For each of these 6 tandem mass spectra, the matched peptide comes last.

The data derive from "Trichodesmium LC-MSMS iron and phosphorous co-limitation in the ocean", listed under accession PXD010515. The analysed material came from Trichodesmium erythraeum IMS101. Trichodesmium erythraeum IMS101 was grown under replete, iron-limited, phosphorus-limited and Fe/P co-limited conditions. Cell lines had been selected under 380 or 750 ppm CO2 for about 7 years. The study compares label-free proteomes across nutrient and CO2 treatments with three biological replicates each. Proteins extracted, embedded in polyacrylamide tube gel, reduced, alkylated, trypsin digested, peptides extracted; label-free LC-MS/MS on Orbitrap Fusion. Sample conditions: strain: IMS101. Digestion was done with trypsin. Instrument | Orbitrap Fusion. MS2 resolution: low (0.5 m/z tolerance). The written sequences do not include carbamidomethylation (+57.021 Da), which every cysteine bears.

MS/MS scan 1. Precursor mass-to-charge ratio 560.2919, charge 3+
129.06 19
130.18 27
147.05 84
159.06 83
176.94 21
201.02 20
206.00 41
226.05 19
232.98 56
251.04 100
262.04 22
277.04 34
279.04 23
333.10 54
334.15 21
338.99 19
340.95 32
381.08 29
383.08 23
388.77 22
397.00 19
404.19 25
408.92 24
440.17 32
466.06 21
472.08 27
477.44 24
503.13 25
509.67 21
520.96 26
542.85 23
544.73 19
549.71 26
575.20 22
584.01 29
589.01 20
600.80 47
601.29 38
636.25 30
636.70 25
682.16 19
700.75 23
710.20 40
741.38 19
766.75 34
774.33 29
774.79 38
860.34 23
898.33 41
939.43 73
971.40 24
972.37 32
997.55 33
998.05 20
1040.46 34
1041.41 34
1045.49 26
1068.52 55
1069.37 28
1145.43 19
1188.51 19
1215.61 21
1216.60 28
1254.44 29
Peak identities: 129.06 y(1)-H2O, 130.18 y(1)-NH3, 147.05 y(1), 159.06 immonium W, 251.04 a(2), 279.04 b(2), 333.10 y(2), 404.19 y(3), 503.13 y(4), 544.73 y(9) 2+, 589.01 b(10) 2+, 600.80 y(10) 2+, 636.25 y(11) 2+, 700.75 y(12) 2+, 766.75 b(13) 2+, 774.79 y(13) 2+
Top candidate: MFEALADRLEVAWK (very high)
PTMs: none
Cleavages seen: 9 of 13
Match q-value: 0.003
Protein match: Signal recognition particle protein (ffh, Q111T7)
Protein's organism: Trichodesmium erythraeum

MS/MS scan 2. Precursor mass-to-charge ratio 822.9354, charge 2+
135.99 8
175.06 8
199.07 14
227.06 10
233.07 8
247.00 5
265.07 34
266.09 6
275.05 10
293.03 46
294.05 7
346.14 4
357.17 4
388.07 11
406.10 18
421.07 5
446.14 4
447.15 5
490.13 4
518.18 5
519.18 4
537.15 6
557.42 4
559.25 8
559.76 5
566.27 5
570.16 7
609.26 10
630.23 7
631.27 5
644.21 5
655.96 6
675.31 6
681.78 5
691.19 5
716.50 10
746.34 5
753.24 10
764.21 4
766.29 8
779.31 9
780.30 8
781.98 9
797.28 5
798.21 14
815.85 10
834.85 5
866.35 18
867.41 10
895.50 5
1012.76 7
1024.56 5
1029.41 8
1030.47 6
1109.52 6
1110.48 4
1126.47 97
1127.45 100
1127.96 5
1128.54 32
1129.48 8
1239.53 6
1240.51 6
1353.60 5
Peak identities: 135.99 immonium Y, 175.06 y(1), 265.07 a(2), 275.05 b(2)-H2O, 293.03 b(2), 388.07 b(3)-H2O, 406.10 b(3), 519.18 b(4), 609.26 y(5), 779.31 b(6) or y(7), 866.35 y(8) or b(7), 1029.41 y(9), 1030.47 y(9) isotope, 1109.52 y(10)-NH3, 1110.48 y(10)-NH3 isotope, 1126.47 y(10), 1239.53 y(11), 1240.51 y(11) isotope
Top candidate: EYLLPYSGIIYASR (very high)
PTMs: none
Cleavages seen: 6 of 13
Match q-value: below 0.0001
Protein match: Uncharacterized protein (Tery_4120, Q10X96)
Protein's organism: Trichodesmium erythraeum

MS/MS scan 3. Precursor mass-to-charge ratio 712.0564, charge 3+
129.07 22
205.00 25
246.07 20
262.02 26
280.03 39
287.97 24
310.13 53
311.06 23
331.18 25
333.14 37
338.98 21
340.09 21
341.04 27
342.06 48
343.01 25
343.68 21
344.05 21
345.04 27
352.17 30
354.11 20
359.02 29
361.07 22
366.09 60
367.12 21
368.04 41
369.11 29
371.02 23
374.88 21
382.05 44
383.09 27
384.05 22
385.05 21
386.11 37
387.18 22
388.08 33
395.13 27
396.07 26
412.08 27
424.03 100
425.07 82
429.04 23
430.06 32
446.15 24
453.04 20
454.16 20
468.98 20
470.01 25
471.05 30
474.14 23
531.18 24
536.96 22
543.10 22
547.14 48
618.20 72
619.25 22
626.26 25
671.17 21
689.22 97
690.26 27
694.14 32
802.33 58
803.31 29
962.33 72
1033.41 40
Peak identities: 205.00 b(2), 262.02 b(3), 331.18 y(3), 345.04 y(7) 2+, 361.07 b(4), 446.15 a(5), 474.14 b(5), 531.18 b(6), 547.14 y(5), 618.20 y(6), 619.25 y(6) isotope, 626.26 b(7)-H2O, 689.22 y(7), 690.26 y(7) isotope, 802.33 y(8), 803.31 y(8) isotope, 962.33 y(9), 1033.41 y(10)
Top candidate: GFGVLGIVSGTLACLAASEAIK (very high)
PTMs: only the fixed ones
Cleavages seen: 12 of 21
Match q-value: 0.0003
Protein match: HesA (hesA, Q9KJL3)
Protein's organism: Trichodesmium erythraeum

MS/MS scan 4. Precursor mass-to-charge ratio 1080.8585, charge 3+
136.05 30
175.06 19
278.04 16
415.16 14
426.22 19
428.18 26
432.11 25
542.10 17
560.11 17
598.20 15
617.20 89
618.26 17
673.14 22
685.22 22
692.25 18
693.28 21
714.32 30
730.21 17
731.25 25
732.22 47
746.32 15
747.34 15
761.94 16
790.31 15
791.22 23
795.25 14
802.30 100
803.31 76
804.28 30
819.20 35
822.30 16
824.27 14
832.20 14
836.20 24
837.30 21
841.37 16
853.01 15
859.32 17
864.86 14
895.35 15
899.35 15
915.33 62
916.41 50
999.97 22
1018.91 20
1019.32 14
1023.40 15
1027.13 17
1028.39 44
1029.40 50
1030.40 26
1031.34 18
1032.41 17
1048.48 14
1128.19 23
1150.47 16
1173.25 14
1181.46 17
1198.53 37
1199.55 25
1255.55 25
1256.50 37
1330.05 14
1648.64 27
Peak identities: 136.05 immonium Y, 175.06 y(1), 278.04 b(2), 415.16 y(4)-NH3, 432.11 y(4), 542.10 y(5)-H2O, 560.11 y(5), 617.20 y(6), 618.26 y(6) isotope, 714.32 y(15) 2+, 731.25 y(7), 802.30 y(8), 819.20 b(7)-NH3, 824.27 y(17) 2+, 836.20 b(7), 915.33 y(9), 1028.39 y(10), 1048.48 b(9), 1181.46 y(12)-NH3, 1198.53 y(12), 1199.55 y(12) isotope, 1255.55 y(13)
Top candidate: YNSEENVIVGNTCLYGATGGILLANGQAGER (very high)
PTMs: only the fixed ones
Cleavages seen: 15 of 30
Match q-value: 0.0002
Protein match: glutamate synthase (ferredoxin) (Tery_0466, Q119A1)
Protein's organism: Trichodesmium erythraeum

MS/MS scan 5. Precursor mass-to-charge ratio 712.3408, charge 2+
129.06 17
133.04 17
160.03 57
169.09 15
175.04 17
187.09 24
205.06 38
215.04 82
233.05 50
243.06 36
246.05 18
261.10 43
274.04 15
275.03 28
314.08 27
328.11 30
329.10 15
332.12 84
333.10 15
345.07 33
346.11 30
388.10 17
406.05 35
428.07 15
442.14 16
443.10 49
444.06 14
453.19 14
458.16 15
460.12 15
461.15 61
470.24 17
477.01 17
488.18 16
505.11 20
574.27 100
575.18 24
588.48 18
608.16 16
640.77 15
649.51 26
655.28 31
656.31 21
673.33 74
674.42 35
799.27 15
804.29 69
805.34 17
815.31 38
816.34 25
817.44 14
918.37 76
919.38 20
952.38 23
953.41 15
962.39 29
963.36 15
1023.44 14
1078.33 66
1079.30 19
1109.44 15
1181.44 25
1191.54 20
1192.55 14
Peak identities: 129.06 y(1)-H2O, 187.09 y(2)-NH3, 205.06 a(2), 215.04 b(2)-H2O, 233.05 b(2), 243.06 y(3)-H2O, 261.10 y(3), 314.08 y(4)-H2O, 328.11 b(3)-H2O, 332.12 y(4), 461.15 y(5), 488.18 b(4)-H2O, 574.27 y(6), 575.18 y(6) isotope, 673.33 y(7), 674.42 y(7) isotope, 804.29 y(8), 805.34 y(8) isotope, 918.37 y(9), 919.38 y(9) isotope, 1078.33 y(10), 1079.30 y(10) isotope, 1191.54 y(11), 1192.55 y(11) isotope
Top candidate: MTLCNMVIEAGGK (very high)
PTMs: only the fixed ones
Cleavages seen: 9 of 12
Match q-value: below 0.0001
Protein match: Homoaconitate hydratase family protein (Tery_2728, Q111B2)
Protein's organism: Trichodesmium erythraeum

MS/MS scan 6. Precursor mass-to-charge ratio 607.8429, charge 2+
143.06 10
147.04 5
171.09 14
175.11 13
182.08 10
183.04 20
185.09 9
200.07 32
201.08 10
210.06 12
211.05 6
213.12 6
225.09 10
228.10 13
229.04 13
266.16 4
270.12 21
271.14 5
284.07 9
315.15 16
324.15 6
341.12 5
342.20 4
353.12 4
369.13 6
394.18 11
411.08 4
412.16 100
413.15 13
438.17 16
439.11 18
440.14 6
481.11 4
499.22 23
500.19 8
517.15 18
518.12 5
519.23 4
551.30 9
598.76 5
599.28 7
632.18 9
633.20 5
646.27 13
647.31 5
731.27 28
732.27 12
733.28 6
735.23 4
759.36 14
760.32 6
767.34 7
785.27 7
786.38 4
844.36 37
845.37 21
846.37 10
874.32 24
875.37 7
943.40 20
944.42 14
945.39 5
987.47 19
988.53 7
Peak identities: 147.04 y(1), 200.07 a(2), 210.06 b(2)-H2O, 228.10 b(2), 315.15 y(3), 324.15 b(3)-NH3, 341.12 b(3), 394.18 y(4)-H2O, 412.16 y(4), 413.15 y(4) isotope, 438.17 b(4)-H2O, 439.11 b(4)-NH3, 440.14 b(4)-NH3 isotope, 481.11 y(5)-H2O, 499.22 y(5), 500.19 y(5) isotope, 551.30 b(5)-H2O, 598.76 precursor-H2O 2+, 646.27 y(6), 647.31 y(6) isotope, 759.36 y(7), 760.32 y(7) isotope, 785.27 b(7)-H2O, 874.32 y(8), 875.37 y(8) isotope, 987.47 y(9), 988.53 y(9) isotope
Top candidate: QVIDLFSPPAK (very high)
PTMs: none
Cleavages seen: 8 of 10
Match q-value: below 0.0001
Protein match: Lysine--tRNA ligase (lysS, Q112I8)
Protein's organism: Trichodesmium erythraeum